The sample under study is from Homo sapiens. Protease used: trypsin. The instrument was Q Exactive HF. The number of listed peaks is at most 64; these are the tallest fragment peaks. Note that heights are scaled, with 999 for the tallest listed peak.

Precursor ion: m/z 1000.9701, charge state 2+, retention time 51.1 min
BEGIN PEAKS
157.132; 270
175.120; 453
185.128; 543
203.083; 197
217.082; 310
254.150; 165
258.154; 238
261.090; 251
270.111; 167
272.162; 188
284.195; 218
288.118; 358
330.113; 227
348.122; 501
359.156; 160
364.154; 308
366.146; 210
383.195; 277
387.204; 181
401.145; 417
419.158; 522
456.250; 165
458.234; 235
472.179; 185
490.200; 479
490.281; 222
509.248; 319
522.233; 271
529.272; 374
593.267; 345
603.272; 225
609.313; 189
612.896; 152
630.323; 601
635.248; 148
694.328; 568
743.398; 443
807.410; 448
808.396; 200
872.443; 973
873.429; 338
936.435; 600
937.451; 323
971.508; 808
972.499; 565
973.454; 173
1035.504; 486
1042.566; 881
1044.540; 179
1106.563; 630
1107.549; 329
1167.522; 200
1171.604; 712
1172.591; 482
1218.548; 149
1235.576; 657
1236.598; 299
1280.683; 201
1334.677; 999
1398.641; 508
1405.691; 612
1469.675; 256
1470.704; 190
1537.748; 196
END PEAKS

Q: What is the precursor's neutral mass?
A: Taking the proton mass 1.00728 off the m/z and then multiplying by 2 gives 1999.926 Da.

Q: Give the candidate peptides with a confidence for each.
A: IASEMAYEAVELTAAEM(+15.99)R
Confidence: near certain, 99%

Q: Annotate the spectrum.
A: 157.132 a(2), 175.120 y(1), 185.128 b(2), 254.150 b(3)-H2O, 258.154 y(2)-CH4SO, 272.162 b(3), 288.118 internal-ASE, 330.113 internal-SEM-H2O, 348.122 internal-SEM, 366.146 internal-MAY, 383.195 b(4)-H2O, 419.158 internal-ASEM, 458.234 y(4)-CH4SO, 509.248 y(9)-H2O++, 522.233 y(4), 529.272 y(5)-CH4SO, 593.267 y(5), 603.272 b(6), 694.328 y(6), 743.398 y(7)-CH4SO, 807.410 y(7), 872.443 y(8)-CH4SO, 936.435 y(8), 971.508 y(9)-CH4SO, 1035.504 y(9), 1106.563 y(10), 1218.548 y(11)-NH3, 1235.576 y(11), 1398.641 y(12), 1405.691 y(13)-CH4SO, 1469.675 y(13)

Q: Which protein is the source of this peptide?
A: A-kinase anchor protein 4 (AKAP4, Q5JQC9), residues 270 to 287.

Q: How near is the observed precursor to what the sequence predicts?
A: Calculation gives m/z 1000.9688, hence an error of +1.3 ppm.

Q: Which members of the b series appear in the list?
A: b2, b3 and b6.